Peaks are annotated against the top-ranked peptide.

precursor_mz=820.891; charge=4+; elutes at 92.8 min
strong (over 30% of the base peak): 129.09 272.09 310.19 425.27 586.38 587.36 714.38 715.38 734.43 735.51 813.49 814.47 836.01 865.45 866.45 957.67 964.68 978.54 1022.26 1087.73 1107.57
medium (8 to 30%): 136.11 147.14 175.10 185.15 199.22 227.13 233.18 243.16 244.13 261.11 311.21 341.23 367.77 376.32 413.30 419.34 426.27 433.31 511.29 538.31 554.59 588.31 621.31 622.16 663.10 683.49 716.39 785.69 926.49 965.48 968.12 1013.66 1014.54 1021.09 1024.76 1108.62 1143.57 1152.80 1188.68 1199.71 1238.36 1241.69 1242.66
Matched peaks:
y1-H2O	129.09
Y immonium	136.11
y1	147.14
y2	310.19
b6++ or y6++	367.77
y3	425.27
y3 isotope	426.27
b7++	433.31
y4	538.31
b9++	554.59
b5	621.31
y6 or b6	734.43
y14++	785.69
y15++	836.01
b7	865.45
b7 isotope	866.45
y17++	957.67
b8	978.54
y18++	1022.26
y19++	1087.73
b9	1107.57
b9 isotope	1108.62
y21-H2O++	1199.71
y11	1241.69
y11 isotope	1242.66
Best hit: KEFTDLMIEMEDQTNDVHEAGIPVLDYK [almost certain, 99%]
Modifications: none; Formula: C143H222N34O50S2; Calculated monoisotopic mass: 3279.5315 Da; Intensity explained: 48%; Bonds covered: 13 of 27; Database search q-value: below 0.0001; Taxon: Homo sapiens; Observed mass: 3279.535 Da; Order not shown by the fragments: K1-D5, L6-M7, D12-Q13, N15-V17, H18-V24

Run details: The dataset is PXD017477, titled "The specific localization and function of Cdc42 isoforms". Sample: Homo sapiens. Recorded for this sample: strain: HEK; material: cell lysate; extract: GFP-Trap immunoprecipitation, on-bead trypsin/LysC digest; time: 2 days after transfection. Protein digestion was performed with trypsin. Instrument: Orbitrap Fusion; fragmentation: HCD. The fragment scans are low resolution (about ±0.5 m/z).